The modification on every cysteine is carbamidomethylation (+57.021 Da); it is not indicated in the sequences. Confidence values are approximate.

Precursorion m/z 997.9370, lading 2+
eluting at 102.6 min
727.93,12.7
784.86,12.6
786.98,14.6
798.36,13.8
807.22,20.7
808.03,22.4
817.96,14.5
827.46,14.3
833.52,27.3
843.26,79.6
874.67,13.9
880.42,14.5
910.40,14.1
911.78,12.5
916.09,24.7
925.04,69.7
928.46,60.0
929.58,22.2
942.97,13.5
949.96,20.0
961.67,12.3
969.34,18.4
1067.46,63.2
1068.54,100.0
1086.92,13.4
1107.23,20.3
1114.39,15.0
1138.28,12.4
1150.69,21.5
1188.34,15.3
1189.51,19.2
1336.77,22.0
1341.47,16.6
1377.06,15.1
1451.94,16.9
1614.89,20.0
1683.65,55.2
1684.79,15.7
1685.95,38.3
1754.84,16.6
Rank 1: VAAAPSSQDTPYFDYAYE
Reliability: 60%
Other possibilities: none
Neutral mass: 1993.859 Da
Assignments: 807.22 [y(6)+]; 1067.46 [y(8)+]; 827.46 [b(9)+]; 928.46 [b(10)+]; 1684.79 [b(16)+]; 910.40 [b(10)-H2O+]; 929.58 [b(10)+ isotope]

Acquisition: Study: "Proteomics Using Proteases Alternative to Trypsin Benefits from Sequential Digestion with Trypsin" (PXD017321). The sample was obtained from Schizosaccharomyces pombe OY26. Conditions of this sample: strain: oy26; material: whole cell lysate; extract: in-gel digest with GluC. Digestion was done with Glu-C. Acquired on LTQ Orbitrap Elite with CID. Low-resolution MS/MS; allow 0.5 m/z on fragment masses.